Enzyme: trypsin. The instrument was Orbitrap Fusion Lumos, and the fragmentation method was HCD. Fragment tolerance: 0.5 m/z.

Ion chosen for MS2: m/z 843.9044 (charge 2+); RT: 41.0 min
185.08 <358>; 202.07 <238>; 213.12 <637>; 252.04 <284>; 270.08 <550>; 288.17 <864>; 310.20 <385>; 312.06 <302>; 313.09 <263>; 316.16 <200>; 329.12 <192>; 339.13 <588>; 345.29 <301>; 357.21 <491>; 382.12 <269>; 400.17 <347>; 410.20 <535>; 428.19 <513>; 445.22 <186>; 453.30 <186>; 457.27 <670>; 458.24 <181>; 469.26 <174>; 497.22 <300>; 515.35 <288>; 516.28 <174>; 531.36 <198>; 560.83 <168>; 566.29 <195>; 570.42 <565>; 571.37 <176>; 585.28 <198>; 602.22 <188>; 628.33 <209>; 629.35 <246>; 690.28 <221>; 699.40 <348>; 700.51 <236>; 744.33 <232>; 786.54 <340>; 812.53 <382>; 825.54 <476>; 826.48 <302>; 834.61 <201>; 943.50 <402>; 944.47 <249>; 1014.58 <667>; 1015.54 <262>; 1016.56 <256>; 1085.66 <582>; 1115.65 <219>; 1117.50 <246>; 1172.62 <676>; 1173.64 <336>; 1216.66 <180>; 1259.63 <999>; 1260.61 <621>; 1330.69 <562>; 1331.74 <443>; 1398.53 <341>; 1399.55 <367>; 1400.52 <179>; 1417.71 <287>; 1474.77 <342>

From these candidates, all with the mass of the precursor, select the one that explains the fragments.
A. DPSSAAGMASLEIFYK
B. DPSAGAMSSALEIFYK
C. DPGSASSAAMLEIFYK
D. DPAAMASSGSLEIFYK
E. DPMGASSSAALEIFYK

Answer: C, DPGSASSAAMLEIFYK. b and y ions matched to peaks: 10 for A, 11 for B, 22 for C, 10 for D and 9 for E.

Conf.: firm, 99%
Interpreted peaks: 185.08 = a2 | 213.12 = b2 | 252.04 = b3-H2O | 270.08 = b3 | 310.20 = y2 | 329.12 = a4 | 339.13 = b4-H2O | 357.21 = b4 | 400.17 = a5 | 410.20 = b5-H2O | 428.19 = b5 | 457.27 = y3 | 458.24 = y3 iso1 | 497.22 = b6-H2O | 515.35 = b6 | 570.42 = y4 | 571.37 = y4 iso1 | 585.28 = b7-NH3 | 602.22 = b7 | 699.40 = y5 | 744.33 = b9 | 786.54 = y15^2 | 812.53 = y6 | 943.50 = y7 | 944.47 = y7 iso1 | 1014.58 = y8 | 1015.54 = y8 iso1 | 1085.66 = y9 | 1117.50 = b12 | 1172.62 = y10 | 1173.64 = y10 iso1 | 1259.63 = y11 | 1260.61 = y11 iso1 | 1330.69 = y12 | 1331.74 = y12 iso1 | 1417.71 = y13 | 1474.77 = y14